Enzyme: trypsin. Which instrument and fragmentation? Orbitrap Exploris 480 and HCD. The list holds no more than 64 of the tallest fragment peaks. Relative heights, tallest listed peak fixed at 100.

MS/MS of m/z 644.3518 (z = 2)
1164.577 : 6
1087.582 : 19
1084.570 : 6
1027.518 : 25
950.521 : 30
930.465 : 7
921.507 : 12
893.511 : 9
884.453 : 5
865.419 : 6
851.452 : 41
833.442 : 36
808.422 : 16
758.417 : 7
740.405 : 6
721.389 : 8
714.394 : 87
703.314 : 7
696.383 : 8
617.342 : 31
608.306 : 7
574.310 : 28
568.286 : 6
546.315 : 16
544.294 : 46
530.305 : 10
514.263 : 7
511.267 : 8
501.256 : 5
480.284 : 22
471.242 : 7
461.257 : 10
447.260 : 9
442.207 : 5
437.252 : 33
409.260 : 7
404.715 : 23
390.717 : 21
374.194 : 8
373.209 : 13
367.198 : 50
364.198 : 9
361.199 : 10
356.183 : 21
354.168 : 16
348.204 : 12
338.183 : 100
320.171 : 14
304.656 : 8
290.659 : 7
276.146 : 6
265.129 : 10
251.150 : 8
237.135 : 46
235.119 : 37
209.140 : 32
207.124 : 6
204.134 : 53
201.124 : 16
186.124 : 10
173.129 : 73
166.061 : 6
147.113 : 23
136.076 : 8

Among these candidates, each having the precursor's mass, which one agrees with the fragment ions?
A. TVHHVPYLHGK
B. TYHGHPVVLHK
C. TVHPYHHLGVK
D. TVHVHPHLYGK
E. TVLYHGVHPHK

(D)

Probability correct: 99%
Fragment ions:
* 338.183 = b(3)
* 714.394 = y(6)
* 173.129 = a(2)
* 204.134 = y(2)
* 367.198 = y(3)
* 544.294 = y(9) 2+
* 237.135 = int VH
* 851.452 = y(7)
* 235.119 = int HP
* 437.252 = b(4)
* 209.140 = int VH-CO
* 617.342 = y(5)
* 950.521 = y(8)
* 574.310 = b(5)
* 147.113 = y(1)
* 404.715 = b(7) 2+
* 480.284 = y(4)
* 1087.582 = y(9)
* 201.124 = b(2)
* 546.315 = a(5)
* 808.422 = b(7)
* 320.171 = b(3)-H2O
* 348.204 = int PHL
* 921.507 = b(8)
* 186.124 = y(2)-H2O
* 461.257 = b(8) 2+
* 893.511 = a(8)
* 251.150 = int HL
* 374.194 = int HVH
* 136.076 = imm(Y)
* 511.267 = int PHLY
* 1084.570 = b(9)
* 207.124 = int HP-CO
* 568.286 = int PHLYG